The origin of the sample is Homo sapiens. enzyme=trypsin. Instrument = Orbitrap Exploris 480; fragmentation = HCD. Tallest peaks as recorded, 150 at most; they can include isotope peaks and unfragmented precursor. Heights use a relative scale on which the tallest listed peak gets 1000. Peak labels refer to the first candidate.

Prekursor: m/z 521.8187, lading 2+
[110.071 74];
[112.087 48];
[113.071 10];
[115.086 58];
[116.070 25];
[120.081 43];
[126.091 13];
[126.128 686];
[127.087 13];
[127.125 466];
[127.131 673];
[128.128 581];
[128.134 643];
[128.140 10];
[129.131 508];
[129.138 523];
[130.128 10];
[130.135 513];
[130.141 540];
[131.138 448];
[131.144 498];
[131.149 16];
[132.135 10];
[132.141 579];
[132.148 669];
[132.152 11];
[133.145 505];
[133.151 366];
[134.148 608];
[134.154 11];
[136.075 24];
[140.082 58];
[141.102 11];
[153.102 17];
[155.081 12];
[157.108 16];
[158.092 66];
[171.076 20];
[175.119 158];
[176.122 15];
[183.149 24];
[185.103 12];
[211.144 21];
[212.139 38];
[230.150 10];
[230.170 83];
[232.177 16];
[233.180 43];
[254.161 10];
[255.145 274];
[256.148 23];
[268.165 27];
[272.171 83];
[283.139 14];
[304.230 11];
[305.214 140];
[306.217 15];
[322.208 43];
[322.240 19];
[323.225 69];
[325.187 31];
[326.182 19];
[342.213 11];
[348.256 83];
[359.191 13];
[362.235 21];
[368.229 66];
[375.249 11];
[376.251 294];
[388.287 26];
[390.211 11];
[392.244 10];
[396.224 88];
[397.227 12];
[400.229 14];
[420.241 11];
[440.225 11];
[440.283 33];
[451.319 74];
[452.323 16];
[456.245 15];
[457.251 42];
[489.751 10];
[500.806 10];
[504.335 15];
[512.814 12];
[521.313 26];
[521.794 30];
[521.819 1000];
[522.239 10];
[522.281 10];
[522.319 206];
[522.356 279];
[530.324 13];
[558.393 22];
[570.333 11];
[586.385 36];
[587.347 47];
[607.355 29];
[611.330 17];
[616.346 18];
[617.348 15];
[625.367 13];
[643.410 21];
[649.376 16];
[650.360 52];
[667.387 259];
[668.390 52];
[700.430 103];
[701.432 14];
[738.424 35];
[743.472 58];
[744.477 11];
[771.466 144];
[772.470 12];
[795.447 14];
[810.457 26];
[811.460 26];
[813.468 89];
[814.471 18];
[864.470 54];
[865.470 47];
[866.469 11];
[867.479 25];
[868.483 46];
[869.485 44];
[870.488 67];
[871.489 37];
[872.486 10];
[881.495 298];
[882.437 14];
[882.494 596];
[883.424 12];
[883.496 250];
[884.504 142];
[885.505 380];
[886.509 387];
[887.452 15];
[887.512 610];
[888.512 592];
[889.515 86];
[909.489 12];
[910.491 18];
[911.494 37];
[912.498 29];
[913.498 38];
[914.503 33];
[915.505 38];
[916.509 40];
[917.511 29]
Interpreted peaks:
175.119	y1
272.171	y2
400.229	y4
457.251	y5
570.333	y6
667.387	y7
376.251	b1
586.385	b3
643.410	b4
700.430	b5
771.466	b6
157.108	y1-H2O
158.092	y1-NH3
254.161	y2-H2O
255.145	y2-NH3
326.182	y3-NH3
440.225	y5-NH3
650.360	y7-NH3
348.256	a1
558.393	a3
743.472	a6
512.814	precursor-H2O++
521.819	precursor++
268.165	internal PLG
283.139	internal GGAP
325.187	internal PLGG
396.224	internal PLGGA
112.087	R-NH3 immonium
305.214	intact tag
126.128	reporter
127.125	reporter
127.131	reporter
128.128	reporter
128.134	reporter
128.140	reporter
129.131	reporter
129.138	reporter
130.128	reporter
130.135	reporter
130.141	reporter
131.138	reporter
131.144	reporter
131.149	reporter
132.135	reporter
132.141	reporter
132.148	reporter
132.152	reporter
133.145	reporter
133.151	reporter
134.148	reporter
134.154	reporter
176.122	y1 13C
256.148	y2-NH3 13C
306.217	intact tag 13C
397.227	internal PLGGA 13C
522.319	precursor++ 13C
668.390	y7 13C
701.432	b5 13C
744.477	a6 13C
772.470	b6 13C
First choice: (tmtpro)-APLGGAPR - 99%
Elemental formula: C40[13C]7H80N12[15N]2O12
Monoisotopic mass: 1041.6256 Da
Bond coverage: 7 of 7
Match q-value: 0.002
Species: Homo sapiens
Stretches of unproven order: none